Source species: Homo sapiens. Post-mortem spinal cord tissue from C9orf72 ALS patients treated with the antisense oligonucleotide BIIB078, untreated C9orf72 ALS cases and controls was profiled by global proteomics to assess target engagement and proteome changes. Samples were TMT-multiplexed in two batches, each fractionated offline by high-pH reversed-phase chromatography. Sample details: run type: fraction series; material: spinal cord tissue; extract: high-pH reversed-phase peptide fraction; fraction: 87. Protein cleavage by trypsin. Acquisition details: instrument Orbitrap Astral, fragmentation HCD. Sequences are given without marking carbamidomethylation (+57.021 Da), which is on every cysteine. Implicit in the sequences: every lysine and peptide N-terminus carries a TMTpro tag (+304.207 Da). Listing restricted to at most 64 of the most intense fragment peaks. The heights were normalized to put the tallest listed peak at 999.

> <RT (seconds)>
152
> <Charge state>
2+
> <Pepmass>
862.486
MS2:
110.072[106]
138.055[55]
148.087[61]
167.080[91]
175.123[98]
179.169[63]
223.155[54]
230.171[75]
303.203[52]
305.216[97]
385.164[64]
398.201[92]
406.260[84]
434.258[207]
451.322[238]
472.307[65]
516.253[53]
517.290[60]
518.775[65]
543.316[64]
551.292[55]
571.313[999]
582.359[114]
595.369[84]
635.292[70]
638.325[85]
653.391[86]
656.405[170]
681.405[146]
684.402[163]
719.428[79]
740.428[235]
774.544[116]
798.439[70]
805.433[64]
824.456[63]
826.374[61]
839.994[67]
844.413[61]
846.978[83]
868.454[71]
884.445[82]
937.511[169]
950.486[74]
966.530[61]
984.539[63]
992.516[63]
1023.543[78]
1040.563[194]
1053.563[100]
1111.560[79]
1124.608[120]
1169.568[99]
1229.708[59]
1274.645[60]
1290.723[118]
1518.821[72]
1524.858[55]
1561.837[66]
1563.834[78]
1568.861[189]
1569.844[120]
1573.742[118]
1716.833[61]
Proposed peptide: EHINSVSAMK (high, 99%)
Modifications: only the fixed ones
From protein: Cytoplasmic dynein 1 heavy chain 1 (DYNC1H1, Q14204)
Location: 1499-1508
Measured neutral mass: 1722.957 Da
Order taken from the database: S5-V6
Peak assignments: y1 at 451.32 | y2 at 582.36 | y3 at 653.39 | y4 at 740.43 | y7 at 1040.56 | y9 at 1290.72 | b1 at 434.26 | b2 at 571.31 | b3 at 684.40 | b4 at 798.44 | b6 at 984.54 | y7-NH3 at 1023.54 | b5-NH3 at 868.45 | b6-H2O at 966.53 | b7-H2O at 1053.56 | b8-H2O at 1124.61 | a1 at 406.26 | a2 at 543.32 | a3 at 656.41 | immonium H at 110.07 | cleaved tag at 305.22